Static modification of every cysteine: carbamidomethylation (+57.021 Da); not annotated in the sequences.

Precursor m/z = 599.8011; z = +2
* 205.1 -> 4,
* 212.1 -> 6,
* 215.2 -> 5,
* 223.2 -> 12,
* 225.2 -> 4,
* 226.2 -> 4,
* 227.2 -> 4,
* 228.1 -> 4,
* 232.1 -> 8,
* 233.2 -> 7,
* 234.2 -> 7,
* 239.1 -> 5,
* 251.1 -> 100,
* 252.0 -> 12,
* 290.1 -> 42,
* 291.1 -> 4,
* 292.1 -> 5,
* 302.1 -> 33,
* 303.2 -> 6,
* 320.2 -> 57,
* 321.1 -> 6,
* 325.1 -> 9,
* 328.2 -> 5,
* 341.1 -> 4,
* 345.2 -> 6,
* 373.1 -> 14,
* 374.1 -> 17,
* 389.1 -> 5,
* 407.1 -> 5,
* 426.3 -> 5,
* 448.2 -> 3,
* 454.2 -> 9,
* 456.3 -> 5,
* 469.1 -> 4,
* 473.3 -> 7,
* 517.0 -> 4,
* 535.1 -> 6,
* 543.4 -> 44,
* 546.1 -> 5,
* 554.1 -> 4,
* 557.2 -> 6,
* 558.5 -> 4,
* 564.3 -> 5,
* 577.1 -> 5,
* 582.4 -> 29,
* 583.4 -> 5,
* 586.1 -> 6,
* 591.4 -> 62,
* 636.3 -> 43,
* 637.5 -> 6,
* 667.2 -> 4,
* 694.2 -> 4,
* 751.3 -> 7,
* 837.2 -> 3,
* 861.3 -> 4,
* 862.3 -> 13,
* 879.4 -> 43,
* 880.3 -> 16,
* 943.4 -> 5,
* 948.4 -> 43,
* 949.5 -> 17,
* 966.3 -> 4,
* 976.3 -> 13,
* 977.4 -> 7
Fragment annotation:
232.1: y2
345.2: y3
473.3: y4
636.3: y5
751.3: y6
879.4: y7
948.4: y8
543.4: y9 2+
251.1: b2
320.2: b3
448.2: b4
215.2: y2-NH3
328.2: y3-NH3
456.3: y4-NH3
861.3: y7-H2O
862.3: y7-NH3
302.1: b3-H2O
546.1: b5-NH3
223.2: a2
292.1: a3
637.5: y5 iso1
880.3: y7 iso1
Likeliest peptide: LHS[Dehydrated]QDYQIGR (90%)
Molecular formula: C52H79N17O16; Theoretical neutral mass: 1197.5891 Da; Backbone bonds with an ion: 8 of 9; Organism: Bacillus subtilis; Measured neutral mass: 1197.588 Da

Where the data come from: organism=Bacillus subtilis subsp. subtilis NCIB 3610 = ATCC 6051 = DSM 10. Conditions of this sample: strain: NCIB 3610; material: pellicle biofilm cells; time: 32 h. Proteins were proteolysed with trypsin. Acquired with HCD fragmentation. Expect fragment mass errors of up to 0.5 m/z.